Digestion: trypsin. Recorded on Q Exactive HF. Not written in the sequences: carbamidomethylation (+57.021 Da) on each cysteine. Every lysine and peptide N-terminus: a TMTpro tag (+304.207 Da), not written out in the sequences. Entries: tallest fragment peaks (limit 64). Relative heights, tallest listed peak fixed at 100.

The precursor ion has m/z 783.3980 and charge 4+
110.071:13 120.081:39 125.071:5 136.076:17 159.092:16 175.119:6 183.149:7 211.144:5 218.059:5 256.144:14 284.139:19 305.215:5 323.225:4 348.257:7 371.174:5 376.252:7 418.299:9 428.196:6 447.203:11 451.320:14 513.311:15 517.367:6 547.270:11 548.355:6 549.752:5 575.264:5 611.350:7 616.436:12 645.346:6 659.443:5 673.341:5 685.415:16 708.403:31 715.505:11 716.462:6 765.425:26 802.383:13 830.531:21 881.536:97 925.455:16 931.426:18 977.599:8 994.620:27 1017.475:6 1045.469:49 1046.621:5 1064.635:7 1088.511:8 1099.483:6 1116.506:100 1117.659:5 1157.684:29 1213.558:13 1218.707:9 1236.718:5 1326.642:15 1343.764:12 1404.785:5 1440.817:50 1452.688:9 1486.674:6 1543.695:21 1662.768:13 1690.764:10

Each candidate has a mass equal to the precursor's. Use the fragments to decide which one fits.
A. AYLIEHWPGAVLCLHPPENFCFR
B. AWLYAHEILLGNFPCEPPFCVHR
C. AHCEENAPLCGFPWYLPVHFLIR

(C)
For the b and y ions, the match counts are 2 for A, 2 for B and 20 for C.

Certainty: very strong
Assignments:
y1	175.119
y4	548.355
y5	685.415
y7	881.536
y8	994.620
y9	1157.684
y10	1343.764
y11	1440.817
b1	376.252
b2	513.311
b3	673.341
b4	802.383
b5	931.426
b6	1045.469
b7	1116.506
b8	1213.558
b9	1326.642
b10	1486.674
b11	1543.695
b12	1690.764
y8-NH3	977.599
b7-NH3	1099.483
b7-H2O 2+	549.752
a1	348.257
a3	645.346
a6	1017.475
a7	1088.511
a12	1662.768
internal-PL-CO	183.149
internal-PL	211.144
internal-CG	218.059
internal-PW-CO	256.144
internal-PW	284.139
internal-PLC	371.174
internal-PLCG	428.196
internal-PWY	447.203
internal-PLCGF	575.264
H immonium	110.071
F immonium	120.081
Y immonium	136.076
W immonium	159.092
tag ion	305.215